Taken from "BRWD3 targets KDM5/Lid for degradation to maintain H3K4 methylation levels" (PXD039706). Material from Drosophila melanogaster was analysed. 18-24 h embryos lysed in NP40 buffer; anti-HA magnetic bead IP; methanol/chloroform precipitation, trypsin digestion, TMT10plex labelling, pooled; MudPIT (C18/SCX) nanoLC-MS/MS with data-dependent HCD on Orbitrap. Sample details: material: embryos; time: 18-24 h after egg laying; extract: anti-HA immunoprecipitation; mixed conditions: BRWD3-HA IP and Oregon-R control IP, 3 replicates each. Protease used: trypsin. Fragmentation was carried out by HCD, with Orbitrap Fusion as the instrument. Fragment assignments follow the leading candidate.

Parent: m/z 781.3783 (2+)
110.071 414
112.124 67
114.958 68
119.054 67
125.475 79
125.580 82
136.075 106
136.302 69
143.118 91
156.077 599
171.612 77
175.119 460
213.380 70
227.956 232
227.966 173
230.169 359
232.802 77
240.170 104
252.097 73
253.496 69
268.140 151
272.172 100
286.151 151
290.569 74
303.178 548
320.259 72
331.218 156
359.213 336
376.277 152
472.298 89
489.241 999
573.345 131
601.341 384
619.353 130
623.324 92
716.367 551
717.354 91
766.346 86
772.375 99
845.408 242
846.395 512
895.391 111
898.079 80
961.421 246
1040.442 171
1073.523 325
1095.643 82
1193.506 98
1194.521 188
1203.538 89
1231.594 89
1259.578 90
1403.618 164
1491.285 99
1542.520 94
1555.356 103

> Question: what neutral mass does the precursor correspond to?
The value is 1560.742 Da, the product of (m/z − 1.00728) and 2.

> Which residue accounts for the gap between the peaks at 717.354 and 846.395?
gap=129.041; residue=glutamate (E); residue mass=129.043

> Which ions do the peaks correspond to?
175.12 (y1 +R); 303.18 (y2 +Q); 489.24 (y4 +GE); 717.35 (y6 +LD); 846.40 (y7 +E); 961.42 (y8 +N(+0.98)); 1203.54 (y10 +LE); 359.21 (b1 +(+229.16)-E); 472.30 (b2 +L); 601.34 (b3 +E); 716.37 (b4 +N(+0.98)); 845.41 (b5 +E); 1073.52 (b7 +LD); 1259.58 (b9 +GE); 286.15 (y2-NH3); 331.22 (a1); 573.35 (a3); 1231.59 (a9); 772.38 (p-H2O²⁺); 230.17 (tag ion)

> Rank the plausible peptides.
{"(+229.16)-ELEN(+0.98)ELDGEQR": 0.99}

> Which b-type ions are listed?
b1, b2, b3, b4, b5, b7 and b9.